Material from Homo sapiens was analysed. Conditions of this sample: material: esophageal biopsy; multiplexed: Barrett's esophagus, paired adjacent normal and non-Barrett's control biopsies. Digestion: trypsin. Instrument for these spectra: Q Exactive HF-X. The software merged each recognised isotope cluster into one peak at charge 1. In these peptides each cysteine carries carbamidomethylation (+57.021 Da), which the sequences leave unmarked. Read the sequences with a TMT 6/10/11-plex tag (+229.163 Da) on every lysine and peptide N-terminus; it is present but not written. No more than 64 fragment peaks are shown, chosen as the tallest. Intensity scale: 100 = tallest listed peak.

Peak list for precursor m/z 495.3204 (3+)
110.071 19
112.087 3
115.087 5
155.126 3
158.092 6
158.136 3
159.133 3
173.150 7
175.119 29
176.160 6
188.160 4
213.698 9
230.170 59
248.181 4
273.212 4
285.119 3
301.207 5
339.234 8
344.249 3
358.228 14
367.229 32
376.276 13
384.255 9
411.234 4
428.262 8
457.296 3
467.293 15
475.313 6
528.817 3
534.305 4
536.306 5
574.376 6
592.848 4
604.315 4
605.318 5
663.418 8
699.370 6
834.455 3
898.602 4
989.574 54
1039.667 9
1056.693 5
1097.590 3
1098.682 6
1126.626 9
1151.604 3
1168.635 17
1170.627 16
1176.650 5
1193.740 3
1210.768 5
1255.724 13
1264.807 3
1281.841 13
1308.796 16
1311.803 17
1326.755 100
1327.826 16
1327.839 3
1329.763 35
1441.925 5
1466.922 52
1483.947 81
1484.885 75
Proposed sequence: RAEIKPGVR
Posterior probability: 90%
Elemental formula: C60[13C]8H120N18[15N]2O16 | Calculated monoisotopic mass: 1482.9400 Da | Precursor mass error: -0.4 ppm | Intensity explained: 25% | Organism: Homo sapiens | Neutral mass: 1482.939 Da
Peaks accounted for:
- 112.087: imm R-NH3
- 158.092: y1-NH3
- 175.119: y1
- 230.170: tag ion
- 411.234: y4-NH3
- 428.262: y4
- 898.602: y6
- 1039.667: b5-NH3
- 1056.693: b5
- 1098.682: y8
- 1193.740: b7-NH3
- 1210.768: b7
- 1483.947: prec